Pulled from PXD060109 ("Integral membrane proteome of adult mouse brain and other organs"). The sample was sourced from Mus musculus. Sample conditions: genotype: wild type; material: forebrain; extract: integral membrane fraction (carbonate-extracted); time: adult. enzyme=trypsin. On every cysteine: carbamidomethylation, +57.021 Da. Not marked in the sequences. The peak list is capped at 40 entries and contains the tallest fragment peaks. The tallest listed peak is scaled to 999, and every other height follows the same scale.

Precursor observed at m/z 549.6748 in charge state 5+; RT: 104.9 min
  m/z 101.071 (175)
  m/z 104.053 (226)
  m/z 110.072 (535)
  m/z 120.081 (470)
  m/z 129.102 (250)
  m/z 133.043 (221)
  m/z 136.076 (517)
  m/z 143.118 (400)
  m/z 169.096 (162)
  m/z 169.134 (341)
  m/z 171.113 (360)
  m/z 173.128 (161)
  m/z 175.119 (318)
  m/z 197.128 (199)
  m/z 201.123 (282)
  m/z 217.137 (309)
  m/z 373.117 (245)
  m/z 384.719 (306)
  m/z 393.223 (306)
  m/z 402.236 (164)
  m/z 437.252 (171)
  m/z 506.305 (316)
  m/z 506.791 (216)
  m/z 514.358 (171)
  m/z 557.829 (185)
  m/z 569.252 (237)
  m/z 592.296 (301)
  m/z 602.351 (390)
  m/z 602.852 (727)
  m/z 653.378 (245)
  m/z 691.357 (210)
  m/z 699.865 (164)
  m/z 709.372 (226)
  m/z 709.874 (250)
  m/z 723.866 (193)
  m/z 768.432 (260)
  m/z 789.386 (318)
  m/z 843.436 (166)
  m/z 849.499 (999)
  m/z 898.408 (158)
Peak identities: 175.119 = y1+, 393.223 = y3+, 506.305 = y4+, 653.378 = y5+, 849.499 = y7+, 557.829 = y9++, 709.372 = y12++, 789.386 = y13++, 171.113 = b2+, 143.118 = a2+, 169.134 = int PV-CO, 197.128 = int PV, 104.053 = immonium M, 110.072 = immonium H, 120.081 = immonium F, 133.043 = immonium C(cam), 136.076 = immonium Y, 709.874 = y12++ 13C
Top hit: VATYDHIGPNVCMGDHKPVFLAFR, probable, 90%
Modified residues: only the fixed ones
Calculated monoisotopic mass: 2743.3363 Da
Mass error: +0.5 ppm
Cleavages seen: 9 of 23
Taxon: Mus musculus